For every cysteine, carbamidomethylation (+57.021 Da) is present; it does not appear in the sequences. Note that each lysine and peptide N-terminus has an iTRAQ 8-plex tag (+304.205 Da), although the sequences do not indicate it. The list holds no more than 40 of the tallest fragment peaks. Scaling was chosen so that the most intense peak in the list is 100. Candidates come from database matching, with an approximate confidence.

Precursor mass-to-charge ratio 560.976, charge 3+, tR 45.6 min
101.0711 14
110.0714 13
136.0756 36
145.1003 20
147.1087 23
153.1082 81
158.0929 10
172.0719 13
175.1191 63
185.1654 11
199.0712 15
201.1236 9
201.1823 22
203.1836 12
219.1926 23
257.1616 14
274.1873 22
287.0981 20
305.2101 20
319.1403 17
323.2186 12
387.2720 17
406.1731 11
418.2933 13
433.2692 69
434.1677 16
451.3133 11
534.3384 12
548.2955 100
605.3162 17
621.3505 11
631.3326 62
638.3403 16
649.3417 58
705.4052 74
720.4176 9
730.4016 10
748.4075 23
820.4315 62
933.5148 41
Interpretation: QDTVLDGNFIVR (prob. 99%)
Modifications: only the fixed ones
Molecular formula: C67[13C]7H121N20[15N]O23
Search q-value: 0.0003
Order not shown by the fragments: G7-N8
Peaks accounted for: y1 at 175.1191, y2 at 274.1873, y3 at 387.2720, y4 at 534.3384, y6 at 705.4052, y7 at 820.4315, y8 at 933.5148, b1 at 433.2692, b2 at 548.2955, b3 at 649.3417, b4 at 748.4075, y1-NH3 at 158.0929, y2-NH3 at 257.1616, b3-H2O at 631.3326, b4-H2O at 730.4016, a3 at 621.3505, a4 at 720.4176, internal GN at 172.0719, internal TV at 201.1236, internal DGN at 287.0981, internal GNF at 319.1403, internal DGNF at 434.1677, imm Q at 101.0711, tag ion at 305.2101

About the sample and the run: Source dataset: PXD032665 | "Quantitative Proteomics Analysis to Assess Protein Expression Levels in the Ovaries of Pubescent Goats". The sample originates from Capra hircus. Sample details: strain: Anhui white goat; material: ovary; itraq mix: prepubertal and pubertal ovaries. Proteins were cut into peptides with trypsin. The mass spectrometer was Q Exactive HF.